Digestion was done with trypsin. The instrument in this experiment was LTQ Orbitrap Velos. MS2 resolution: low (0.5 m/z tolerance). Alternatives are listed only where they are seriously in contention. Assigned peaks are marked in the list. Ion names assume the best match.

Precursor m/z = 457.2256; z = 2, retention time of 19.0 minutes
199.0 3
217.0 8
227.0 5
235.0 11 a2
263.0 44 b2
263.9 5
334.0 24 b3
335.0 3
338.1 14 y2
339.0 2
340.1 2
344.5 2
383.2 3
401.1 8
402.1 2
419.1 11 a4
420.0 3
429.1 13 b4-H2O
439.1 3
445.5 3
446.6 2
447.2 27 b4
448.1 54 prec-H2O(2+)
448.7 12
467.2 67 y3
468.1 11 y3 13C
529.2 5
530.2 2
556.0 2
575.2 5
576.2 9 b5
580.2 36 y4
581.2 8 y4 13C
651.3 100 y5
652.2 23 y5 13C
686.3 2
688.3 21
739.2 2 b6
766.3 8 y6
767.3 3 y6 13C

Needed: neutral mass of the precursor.
912.437 Da = 2 × (m/z − 1.00728).

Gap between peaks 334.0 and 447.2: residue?
For a gap of 113.2, the match is leucine or isoleucine (L/I), with residue mass 113.1.

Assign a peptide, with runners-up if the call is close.
  FDAIEYR (99%)

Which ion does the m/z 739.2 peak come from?
The peak at m/z 739.2 comes from b6, that is, the first 6 residues (FDAIEY), charge 1+.